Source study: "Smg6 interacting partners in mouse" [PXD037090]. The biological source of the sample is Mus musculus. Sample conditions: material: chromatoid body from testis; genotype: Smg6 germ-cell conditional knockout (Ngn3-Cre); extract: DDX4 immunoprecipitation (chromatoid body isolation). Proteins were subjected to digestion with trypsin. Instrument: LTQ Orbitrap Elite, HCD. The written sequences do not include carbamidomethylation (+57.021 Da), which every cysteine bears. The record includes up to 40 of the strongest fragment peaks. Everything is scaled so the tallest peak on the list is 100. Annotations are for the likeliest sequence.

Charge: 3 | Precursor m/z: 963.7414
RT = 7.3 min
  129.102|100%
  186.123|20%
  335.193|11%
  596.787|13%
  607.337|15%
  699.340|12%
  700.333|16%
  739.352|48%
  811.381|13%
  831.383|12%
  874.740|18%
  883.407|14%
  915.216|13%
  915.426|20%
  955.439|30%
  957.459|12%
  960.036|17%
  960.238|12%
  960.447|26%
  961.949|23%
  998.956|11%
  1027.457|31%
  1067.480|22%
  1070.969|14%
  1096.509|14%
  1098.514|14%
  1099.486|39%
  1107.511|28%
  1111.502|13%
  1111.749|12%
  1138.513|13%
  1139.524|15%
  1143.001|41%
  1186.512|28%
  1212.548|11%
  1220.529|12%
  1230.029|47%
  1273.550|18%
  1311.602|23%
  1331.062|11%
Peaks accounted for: 596.787 is y13++, 739.352 is y16++, 811.381 is y18++, 883.407 is y20++, 955.439 is y22++, 998.956 is y23++, 1027.457 is y24++, 1070.969 is y25++, 1099.486 is y26++, 1143.001 is y27++, 1186.512 is y28++, 1230.029 is y29++, 1273.550 is y30++, 1331.062 is y31++
Best hit: GGGGN[Deamidated]SSSSGSGSGSGSGSPSTGSSGSSSSPGARR - fairly high, 90%
Modifications: deamidation on N5; Monoisotopic mass: 2888.2001 Da; Precursor error: +0.8 ppm; Backbone bonds with an ion: 14 of 34; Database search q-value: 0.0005; Source protein: Aspartyl/asparaginyl beta-hydroxylase (Asph, Q8BSY0); Observed mass: 2888.202 Da; Residues the ladder does not order: G14-S15, G16-S17, G18-S19, P20-T22, G23-R35